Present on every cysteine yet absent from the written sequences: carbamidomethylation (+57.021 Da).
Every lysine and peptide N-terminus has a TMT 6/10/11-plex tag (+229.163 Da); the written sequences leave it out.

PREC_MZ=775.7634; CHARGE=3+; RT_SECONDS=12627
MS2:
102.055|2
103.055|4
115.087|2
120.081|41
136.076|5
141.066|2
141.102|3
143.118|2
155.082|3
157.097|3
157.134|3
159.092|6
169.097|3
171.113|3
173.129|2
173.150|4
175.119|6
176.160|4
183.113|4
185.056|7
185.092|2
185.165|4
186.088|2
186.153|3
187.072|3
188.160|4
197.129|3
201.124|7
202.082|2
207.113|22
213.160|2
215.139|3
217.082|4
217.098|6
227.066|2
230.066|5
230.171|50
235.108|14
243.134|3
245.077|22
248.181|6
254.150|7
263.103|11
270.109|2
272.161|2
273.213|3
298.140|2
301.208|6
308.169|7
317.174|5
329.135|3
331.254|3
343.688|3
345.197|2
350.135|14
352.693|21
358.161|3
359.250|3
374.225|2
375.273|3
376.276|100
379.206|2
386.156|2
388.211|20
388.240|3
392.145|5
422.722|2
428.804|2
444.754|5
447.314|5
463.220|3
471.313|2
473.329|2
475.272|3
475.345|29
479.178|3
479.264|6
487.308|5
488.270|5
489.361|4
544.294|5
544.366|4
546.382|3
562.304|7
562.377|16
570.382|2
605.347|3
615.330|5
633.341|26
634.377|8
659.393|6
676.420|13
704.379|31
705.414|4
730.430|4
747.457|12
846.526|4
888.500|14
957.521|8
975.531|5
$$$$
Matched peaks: 102.055 imm E, 120.081 imm F, 143.118 VA-28 internal, 171.113 VA internal, 173.129 LS-28 internal, 183.113 LS-18 internal, 185.165 LV-28 internal, 186.088 AN internal, 201.124 LS internal, 202.082 NS internal, 207.113 SF-28 internal, 213.160 LV internal, 215.139 EL-28 internal, 217.082 DE-28 internal, 217.098 SF-18 internal, 227.066 DE-18 internal, 230.171 tag ion, 235.108 SF internal, 243.134 EL internal, 245.077 DE internal, 254.150 ALS-18 internal, 263.103 FD internal, 272.161 ALS internal, 273.213 a1, 301.208 b1, 350.135 SFD internal, 358.161 DEL internal, 359.250 y1-17, 376.276 y1, 388.240 b2, 392.145 FDE internal, 463.220 LSFD internal, 475.272 b3, 475.345 y2, 479.178 SFDE internal, 544.294 b4-18, 544.366 y3-18, 562.304 b4, 562.377 y3, 605.347 a5, 615.330 b5-18, 633.341 b5, 659.393 y4-17, 676.420 y4, 704.379 b6, 730.430 y5-17, 747.457 y5, 846.526 y6, 888.500 b8, 957.521 b9-18, 975.531 b9
Proposed peptides: {"ASSSAAALSFDELVANSVK": 0.99}
Modifications: only the fixed ones; Formula: C96[13C]8H171N23[15N]2O34; Precursor error: +2.3 ppm; Matched intensity: 72%; Bond coverage: 14 of 18; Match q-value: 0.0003; Neutral mass: 2324.268 Da; Residues the ladder does not order: A7-L8, F10-L13

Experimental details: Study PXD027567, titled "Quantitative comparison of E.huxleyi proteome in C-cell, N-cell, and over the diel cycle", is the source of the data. The material is from Emiliania huxleyi. Protease for the digest: trypsin. For these measurements the instrument was Q Exactive HF and fragmentation was done by HCD.